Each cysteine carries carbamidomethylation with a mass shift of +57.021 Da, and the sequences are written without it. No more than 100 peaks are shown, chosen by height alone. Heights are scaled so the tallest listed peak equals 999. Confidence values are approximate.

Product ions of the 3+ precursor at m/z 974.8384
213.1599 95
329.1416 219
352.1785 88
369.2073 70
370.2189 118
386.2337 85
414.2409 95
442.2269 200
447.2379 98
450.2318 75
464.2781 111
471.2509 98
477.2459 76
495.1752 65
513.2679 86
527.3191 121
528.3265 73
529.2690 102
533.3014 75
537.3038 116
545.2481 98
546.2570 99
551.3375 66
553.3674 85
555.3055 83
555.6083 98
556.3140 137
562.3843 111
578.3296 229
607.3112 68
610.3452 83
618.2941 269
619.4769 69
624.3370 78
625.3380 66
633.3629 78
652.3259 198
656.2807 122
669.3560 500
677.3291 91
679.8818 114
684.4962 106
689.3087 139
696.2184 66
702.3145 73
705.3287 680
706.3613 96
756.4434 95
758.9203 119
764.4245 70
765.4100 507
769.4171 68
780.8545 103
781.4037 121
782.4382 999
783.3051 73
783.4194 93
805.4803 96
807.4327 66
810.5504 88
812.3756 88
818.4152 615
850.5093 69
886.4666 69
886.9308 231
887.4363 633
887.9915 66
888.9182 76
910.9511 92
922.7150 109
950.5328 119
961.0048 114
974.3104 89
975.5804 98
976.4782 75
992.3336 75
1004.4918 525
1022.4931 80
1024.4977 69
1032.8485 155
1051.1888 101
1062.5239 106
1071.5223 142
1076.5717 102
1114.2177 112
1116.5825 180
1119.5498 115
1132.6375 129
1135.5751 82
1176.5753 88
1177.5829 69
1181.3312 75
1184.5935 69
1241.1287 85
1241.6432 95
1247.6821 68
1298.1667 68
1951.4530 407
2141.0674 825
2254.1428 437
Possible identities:
1) DNVLINLPASIPDSLDQLWLSGNNWK (confidence 99%)
Modifications: none
Monoisotopic mass: 2921.4923 Da
Precursor mass error: +0.4 ppm
Intensity explained: 49%
Observed mass: 2921.493 Da
Residues the ladder does not order: D1-V3, S10-I11, D13-L18, G22-N23, N24-K26
Labelled peaks: 782.4382 b7, 2141.0674 y19, 705.3287 y6, 818.4152 y7, 1004.4918 y8, 765.4100 b7-NH3, 669.3560 b6, 2254.1428 y20, 618.2941 y5, 886.9308 y15 2+, 329.1416 b3, 442.2269 b4, 652.3259 b6-NH3, 1132.6375 b11-H2O, 527.3191 a5, 950.5328 b9, 537.3038 b5-H2O, 1062.5239 y19-NH3 2+, 447.2379 y3, 213.1599 internal-VL, 1241.1287 y22 2+, 555.3055 b5, 1022.4931 y18 2+, 528.3265 a5 13C, 764.4245 b7-H2O, 1184.5935 y21 2+, 1247.6821 b12

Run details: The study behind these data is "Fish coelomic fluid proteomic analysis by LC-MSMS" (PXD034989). The sample was digested using trypsin. What were the spectra measured on? timsTOF Pro.